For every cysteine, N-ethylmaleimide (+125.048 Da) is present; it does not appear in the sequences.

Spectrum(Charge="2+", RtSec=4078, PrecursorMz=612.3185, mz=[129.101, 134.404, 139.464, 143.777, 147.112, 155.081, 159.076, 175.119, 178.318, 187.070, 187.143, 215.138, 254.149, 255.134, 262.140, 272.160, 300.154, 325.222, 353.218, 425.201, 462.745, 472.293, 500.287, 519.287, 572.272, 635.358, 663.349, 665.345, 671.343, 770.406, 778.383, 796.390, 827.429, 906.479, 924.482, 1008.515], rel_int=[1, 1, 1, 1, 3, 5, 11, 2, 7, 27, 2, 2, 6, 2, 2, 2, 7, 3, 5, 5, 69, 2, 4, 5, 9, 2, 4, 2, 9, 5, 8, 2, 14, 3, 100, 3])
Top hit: DALPGVVFYDK
Match confidence: very strong
Mass error: -0.8 ppm | Bond coverage: 9 of 10 | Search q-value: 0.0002
Interpreted peaks: 924.482: y8; 462.745: y8^2; 187.070: b2; 827.429: y7; 159.076: a2; 572.272: y4; 671.343: y5; 300.154: b3; 254.149: internal PGV; 519.287: y9^2; 425.201: y3; 353.218: internal PGVV; 155.081: internal PG; 770.406: y6; 500.287: internal PGVVF; 663.349: internal PGVVFY; 906.479: y8-18; 147.112: y1; 272.160: a3; 262.140: y2; 129.101: y1-18

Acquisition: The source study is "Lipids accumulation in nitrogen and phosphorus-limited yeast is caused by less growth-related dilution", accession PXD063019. Organisms in this study: Yarrowia lipolytica and Rhodotorula toruloides. Sample conditions: strain: IFO0880; material: cells; method: label-free data-dependent acquisition, Orbitrap Fusion Lumos. For digestion, trypsin was used. Fragmentation | HCD.